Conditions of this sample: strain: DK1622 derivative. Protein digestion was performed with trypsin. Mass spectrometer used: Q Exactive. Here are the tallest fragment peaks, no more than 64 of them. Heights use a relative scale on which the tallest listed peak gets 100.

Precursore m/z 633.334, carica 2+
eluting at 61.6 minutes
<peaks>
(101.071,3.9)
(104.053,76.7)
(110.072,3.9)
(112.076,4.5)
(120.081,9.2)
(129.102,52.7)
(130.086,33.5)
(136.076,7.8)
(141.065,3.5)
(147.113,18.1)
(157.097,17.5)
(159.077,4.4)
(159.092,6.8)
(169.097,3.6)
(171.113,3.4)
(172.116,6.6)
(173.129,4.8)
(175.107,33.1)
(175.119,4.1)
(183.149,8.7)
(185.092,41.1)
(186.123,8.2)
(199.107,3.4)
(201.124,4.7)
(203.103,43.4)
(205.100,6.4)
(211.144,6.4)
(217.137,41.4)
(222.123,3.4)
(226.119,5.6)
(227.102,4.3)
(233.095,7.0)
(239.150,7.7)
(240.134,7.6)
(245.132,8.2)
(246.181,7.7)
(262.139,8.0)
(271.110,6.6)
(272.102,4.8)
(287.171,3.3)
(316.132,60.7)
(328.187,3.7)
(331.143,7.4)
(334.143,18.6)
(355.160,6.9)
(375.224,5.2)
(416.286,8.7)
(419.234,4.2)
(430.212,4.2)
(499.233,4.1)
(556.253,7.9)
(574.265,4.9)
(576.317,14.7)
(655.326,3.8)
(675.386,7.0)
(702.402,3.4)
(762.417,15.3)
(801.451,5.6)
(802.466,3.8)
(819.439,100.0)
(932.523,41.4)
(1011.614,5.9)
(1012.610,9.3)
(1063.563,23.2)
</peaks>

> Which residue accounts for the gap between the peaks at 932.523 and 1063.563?
The spacing of 131.040 matches methionine (M), whose residue mass is 131.040.

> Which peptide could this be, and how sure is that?
- TTMIGSVC(+57.02)GLVK (almost certain, 99%)

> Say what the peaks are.
819.44 y8 | 104.05 M immonium | 316.13 b3-H2O | 129.10 y1-H2O | 203.10 b2 | 217.14 internal-MI-CO | 932.52 y9 | 185.09 b2-H2O | 130.09 y1-NH3 | 175.11 a2 | 1063.56 y10 | 334.14 b3 | 147.11 y1 | 762.42 y7 | 576.32 y5 | 416.29 y4 | 245.13 internal-MI | 246.18 y2 | 331.14 internal-C(+57.02)GL | 233.10 internal-TM | 675.39 y6 | 205.10 internal-TM-CO | 430.21 internal-VC(+57.02)GL | 171.11 internal-IG

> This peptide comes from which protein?
ABC transporter, ATP-binding protein (MXAN_0554, Q1DEV0), residues 45 to 56.

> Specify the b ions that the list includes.
b2 and b3.

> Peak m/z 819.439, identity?
It is y8 at m/z 819.439: the last 8 residues (GSVCGLVK), charge 1+.

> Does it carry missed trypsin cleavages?
None present.